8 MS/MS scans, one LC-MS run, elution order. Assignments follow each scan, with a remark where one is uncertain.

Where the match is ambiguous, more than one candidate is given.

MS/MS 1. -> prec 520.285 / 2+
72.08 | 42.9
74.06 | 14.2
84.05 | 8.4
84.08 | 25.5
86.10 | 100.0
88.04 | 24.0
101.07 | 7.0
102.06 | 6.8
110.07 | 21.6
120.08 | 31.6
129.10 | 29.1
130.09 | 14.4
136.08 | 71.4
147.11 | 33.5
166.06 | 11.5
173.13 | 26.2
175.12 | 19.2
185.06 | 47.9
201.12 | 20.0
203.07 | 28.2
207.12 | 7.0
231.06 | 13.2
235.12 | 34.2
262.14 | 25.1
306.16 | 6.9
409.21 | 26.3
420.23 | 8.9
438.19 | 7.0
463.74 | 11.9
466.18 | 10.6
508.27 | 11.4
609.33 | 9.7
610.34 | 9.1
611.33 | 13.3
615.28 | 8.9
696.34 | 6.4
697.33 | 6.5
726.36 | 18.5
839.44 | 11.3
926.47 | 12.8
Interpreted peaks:
- y1, 175.12
- y4, 611.33
- y4(2+), 306.16
- y5, 726.36
- y6, 839.44
- y7, 926.47
- y7(2+), 463.74
- b2, 201.12
- a2, 173.13
- imm E-H2O, 84.05
- imm L/I, 86.10
- imm D, 88.04
- imm E, 102.06
- imm H, 110.07
Putative IDs:
  LSLDELH(cam)R - 65%
  LSLDE(cam)LHR - 10%
  something else - 25%
Positional isomers that this scan does not fully resolve.
Observed mass: 1038.555 Da

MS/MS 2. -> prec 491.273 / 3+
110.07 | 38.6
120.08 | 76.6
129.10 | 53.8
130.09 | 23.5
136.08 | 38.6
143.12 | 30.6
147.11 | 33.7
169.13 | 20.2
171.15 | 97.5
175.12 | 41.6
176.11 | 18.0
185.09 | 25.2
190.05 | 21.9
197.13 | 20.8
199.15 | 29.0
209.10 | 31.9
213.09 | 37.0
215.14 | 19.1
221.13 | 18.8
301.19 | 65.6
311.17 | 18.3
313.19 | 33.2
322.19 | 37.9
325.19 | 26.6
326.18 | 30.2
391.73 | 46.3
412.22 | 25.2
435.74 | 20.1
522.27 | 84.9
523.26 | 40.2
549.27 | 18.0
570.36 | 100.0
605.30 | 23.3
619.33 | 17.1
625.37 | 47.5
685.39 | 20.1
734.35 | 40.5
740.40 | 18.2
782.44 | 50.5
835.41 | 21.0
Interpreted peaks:
- y1, 147.11
- y3, 301.19
- y6, 625.37
- y6(2+), 313.19
- y7, 740.40
- b2, 209.10
- b3, 322.19
- b5, 522.27
- b6, 619.33
- y1-H2O, 129.10
- y1-NH3, 130.09
- y4-NH3, 412.22
- internal PVQ, 325.19
- internal PLD, 326.18
- imm H, 110.07
Putative IDs:
  AHLAEPLDPVQPGK - 99%
Modified residues: none
Explained intensity: 39%
Taxon: Homo sapiens
Observed mass: 1470.797 Da
Cleavage: one end was not made by the enzyme

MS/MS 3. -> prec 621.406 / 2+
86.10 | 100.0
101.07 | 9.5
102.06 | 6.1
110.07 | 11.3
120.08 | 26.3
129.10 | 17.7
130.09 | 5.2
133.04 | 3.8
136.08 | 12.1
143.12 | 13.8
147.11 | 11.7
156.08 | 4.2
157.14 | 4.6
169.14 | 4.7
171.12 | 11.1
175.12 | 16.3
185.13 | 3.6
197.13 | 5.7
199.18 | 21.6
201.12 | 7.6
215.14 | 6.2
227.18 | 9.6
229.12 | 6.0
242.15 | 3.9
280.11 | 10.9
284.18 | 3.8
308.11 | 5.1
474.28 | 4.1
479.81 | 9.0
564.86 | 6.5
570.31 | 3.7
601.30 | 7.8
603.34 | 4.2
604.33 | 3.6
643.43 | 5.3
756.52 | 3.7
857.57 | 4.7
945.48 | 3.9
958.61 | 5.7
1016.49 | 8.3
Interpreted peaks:
- y1, 175.12
- y5, 643.43
- y6, 756.52
- y7, 857.57
- y8, 958.61
- y8(2+), 479.81
- y10(2+), 564.86
- b2, 171.12
- a2, 143.12
- internal IT-H2O, 197.13
- internal IT, 215.14
- imm L/I, 86.10
Putative IDs:
  LGITTIK(me)VNIR - 85%
  something else - 15%
Modified residues: methylation on K7
Explained intensity: 46%
Taxon: Homo sapiens
Observed mass: 1240.797 Da

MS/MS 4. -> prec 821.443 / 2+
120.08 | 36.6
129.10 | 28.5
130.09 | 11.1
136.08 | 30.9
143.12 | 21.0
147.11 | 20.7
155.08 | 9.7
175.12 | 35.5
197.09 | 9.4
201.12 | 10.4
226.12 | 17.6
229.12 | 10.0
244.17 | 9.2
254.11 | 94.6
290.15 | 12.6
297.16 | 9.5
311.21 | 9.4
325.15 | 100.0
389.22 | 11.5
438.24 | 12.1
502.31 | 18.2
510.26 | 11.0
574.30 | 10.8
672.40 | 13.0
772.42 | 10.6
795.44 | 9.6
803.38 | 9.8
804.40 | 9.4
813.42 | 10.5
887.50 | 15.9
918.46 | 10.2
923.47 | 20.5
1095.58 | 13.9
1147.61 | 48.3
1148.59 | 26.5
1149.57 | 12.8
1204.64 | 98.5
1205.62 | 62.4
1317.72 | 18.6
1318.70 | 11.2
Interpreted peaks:
- y1, 175.12
- y2, 290.15
- y3, 389.22
- y4, 502.31
- y6, 672.40
- y8, 887.50
- y10, 1147.61
- y10(2+), 574.30
- y11, 1204.64
- y12, 1317.72
- b2, 197.09
- b3, 254.11
- b4, 325.15
- b5, 438.24
- a3, 226.12
- a4, 297.16
- internal PG, 155.08
- imm Y, 136.08
Putative IDs:
  (fo)-APGAIGPYSQAVLVDR - 90%
Modified residues: formylation on the N-terminus
Explained intensity: 60%
Taxon: Homo sapiens
Observed mass: 1640.871 Da

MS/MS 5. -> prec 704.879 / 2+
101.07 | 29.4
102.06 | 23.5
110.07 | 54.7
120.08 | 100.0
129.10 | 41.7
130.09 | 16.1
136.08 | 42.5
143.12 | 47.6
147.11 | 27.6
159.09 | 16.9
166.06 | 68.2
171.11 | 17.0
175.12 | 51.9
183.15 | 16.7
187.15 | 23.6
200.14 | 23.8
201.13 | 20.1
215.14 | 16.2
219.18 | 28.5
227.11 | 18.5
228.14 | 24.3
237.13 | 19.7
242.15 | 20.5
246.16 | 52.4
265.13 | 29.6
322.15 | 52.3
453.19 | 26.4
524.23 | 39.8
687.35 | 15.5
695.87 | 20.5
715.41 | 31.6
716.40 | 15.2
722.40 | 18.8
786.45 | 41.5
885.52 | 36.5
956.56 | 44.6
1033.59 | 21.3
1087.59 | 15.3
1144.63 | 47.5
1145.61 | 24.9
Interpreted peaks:
- y1, 175.12
- y2, 246.16
- y7, 715.41
- y8, 786.45
- y9, 885.52
- y10, 956.56
- y11, 1087.59
- y12, 1144.63
- b1, 166.06
- b2, 265.13
- b3, 322.15
- b4, 453.19
- b5, 524.23
- a2, 237.13
- precursor-H2O(2+), 695.87
- internal AV-CO, 143.12
- internal AV, 171.11
- internal AVA, 242.15
- imm H, 110.07
Putative IDs:
  (fo)-HVGMAVAGLLADAR - 90%
Modified residues: formylation on the N-terminus
Explained intensity: 56%
Taxon: Homo sapiens
Observed mass: 1407.743 Da

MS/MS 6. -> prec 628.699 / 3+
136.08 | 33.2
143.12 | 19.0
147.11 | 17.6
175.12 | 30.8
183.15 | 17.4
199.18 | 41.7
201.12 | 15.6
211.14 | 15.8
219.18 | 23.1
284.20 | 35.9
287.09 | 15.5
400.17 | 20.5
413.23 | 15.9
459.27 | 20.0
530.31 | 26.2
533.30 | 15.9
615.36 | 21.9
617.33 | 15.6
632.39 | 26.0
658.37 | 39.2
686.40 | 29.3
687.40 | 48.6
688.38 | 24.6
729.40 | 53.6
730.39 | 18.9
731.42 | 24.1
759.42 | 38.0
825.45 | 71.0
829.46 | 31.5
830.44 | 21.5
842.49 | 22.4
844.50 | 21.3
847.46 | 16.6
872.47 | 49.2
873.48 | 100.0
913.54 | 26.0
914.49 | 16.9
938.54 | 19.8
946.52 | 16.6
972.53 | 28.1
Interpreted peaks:
- y1, 147.11
- y7, 825.45
- y7(2+), 413.23
- y8, 938.54
- b5, 533.30
- b6, 632.39
- b8, 847.46
- b10(2+), 530.31
- y4-NH3(2+), 201.12
- b6-NH3, 615.36
- b8-H2O, 829.46
- b8-NH3, 830.44
- imm Y, 136.08
Putative IDs:
  SK(me)GVFVQSVLPYFVATK - 35%
  something else - 65%
Observed mass: 1883.075 Da

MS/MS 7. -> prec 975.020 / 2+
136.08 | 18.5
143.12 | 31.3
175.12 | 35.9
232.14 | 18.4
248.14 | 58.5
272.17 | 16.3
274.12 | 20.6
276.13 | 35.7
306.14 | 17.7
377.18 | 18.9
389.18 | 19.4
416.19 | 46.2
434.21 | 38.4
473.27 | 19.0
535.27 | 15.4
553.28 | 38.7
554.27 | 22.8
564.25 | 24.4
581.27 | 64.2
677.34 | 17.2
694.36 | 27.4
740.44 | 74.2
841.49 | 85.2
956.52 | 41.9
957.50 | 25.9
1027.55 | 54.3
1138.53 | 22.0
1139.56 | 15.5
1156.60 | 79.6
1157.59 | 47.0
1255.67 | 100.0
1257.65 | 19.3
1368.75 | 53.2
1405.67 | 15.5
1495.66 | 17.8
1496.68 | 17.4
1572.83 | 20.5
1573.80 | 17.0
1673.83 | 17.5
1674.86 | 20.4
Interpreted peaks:
- y1, 175.12
- y2, 232.14
- y7, 740.44
- y8, 841.49
- y9, 956.52
- y10, 1027.55
- y11, 1156.60
- y12, 1255.67
- y13, 1368.75
- y15, 1572.83
- b2, 276.13
- b3, 377.18
- b4, 434.21
- b5, 581.27
- b6, 694.36
- y11-NH3, 1139.56
- b4-H2O, 416.19
- a2, 248.14
Putative IDs:
  (cam)-AFTGFIVEADTPGIQIGR - 70%
  something else - 30%
Observed mass: 1948.025 Da

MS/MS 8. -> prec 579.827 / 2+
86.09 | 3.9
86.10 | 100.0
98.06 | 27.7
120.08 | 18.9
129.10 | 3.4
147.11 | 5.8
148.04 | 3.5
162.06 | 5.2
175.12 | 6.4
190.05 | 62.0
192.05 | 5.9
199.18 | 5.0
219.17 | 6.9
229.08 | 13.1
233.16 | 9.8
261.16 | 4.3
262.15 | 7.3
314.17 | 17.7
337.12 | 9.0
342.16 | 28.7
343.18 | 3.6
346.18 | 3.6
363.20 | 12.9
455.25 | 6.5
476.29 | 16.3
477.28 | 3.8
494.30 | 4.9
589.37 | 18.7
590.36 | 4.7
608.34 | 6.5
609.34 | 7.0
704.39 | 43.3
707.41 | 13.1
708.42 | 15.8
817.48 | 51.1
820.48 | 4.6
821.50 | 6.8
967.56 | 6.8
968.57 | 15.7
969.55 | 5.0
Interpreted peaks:
- y1, 175.12
- y2, 262.15
- y3, 363.20
- y4, 476.29
- y5, 589.37
- y6, 704.39
- y7, 817.48
- b2, 229.08
- b3, 342.16
- b4, 455.25
- y3-NH3, 346.18
- a3, 314.17
- imm L/I, 86.10
Putative IDs:
  (fo)-EAILDIITSR - 90%
Modified residues: formylation on the N-terminus
Explained intensity: 55%
Taxon: Homo sapiens
Observed mass: 1157.639 Da

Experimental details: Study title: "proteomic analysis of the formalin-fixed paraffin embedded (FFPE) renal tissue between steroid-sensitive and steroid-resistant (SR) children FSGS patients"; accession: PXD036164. The origin of the sample is Homo sapiens. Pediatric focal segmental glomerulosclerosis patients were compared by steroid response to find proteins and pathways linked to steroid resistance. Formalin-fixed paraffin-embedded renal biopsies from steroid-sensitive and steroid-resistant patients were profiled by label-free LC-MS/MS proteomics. The sample: material: kidney biopsy, formalin-fixed paraffin-embedded; clinical group: focal segmental glomerulosclerosis (children). Digestion enzyme: trypsin. MS instrument: Q Exactive HF | fragmentation: HCD.